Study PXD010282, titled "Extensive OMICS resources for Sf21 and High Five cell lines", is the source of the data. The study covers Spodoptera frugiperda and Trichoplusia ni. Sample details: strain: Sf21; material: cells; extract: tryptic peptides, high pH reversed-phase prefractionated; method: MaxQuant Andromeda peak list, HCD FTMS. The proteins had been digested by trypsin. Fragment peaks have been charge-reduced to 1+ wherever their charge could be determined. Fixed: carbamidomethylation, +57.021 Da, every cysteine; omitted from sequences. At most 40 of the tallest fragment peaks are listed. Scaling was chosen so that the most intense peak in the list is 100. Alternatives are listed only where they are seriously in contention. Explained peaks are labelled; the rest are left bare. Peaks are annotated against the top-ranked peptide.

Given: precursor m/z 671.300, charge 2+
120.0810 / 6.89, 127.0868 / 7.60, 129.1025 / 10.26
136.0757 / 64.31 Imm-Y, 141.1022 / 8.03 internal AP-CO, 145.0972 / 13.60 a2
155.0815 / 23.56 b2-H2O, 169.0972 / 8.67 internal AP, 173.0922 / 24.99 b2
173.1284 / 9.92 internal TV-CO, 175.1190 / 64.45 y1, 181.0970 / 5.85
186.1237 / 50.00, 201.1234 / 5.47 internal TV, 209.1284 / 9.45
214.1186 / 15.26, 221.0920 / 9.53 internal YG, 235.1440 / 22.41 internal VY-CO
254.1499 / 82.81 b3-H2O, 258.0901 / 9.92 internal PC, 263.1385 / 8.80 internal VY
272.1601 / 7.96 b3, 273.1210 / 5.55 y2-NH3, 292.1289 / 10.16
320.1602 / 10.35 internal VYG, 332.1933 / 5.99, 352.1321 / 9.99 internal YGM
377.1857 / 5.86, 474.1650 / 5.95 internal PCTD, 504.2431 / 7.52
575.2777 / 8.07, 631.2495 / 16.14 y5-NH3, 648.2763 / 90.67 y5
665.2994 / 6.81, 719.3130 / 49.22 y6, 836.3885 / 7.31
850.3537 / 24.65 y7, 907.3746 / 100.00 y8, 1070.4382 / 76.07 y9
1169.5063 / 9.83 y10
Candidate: ATVYGMAPCTDR
Reliability: 0.99
PTMs: only the fixed ones
Bond coverage: 7 of 11
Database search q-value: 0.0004
Protein match: E1 ubiquitin-activating enzyme (LOC118269427, A0A2H1X2R9)
Protein's organism: Spodoptera frugiperda
Observed mass: 1340.585 Da
Order not shown by the fragments: A1-T2, P8-D11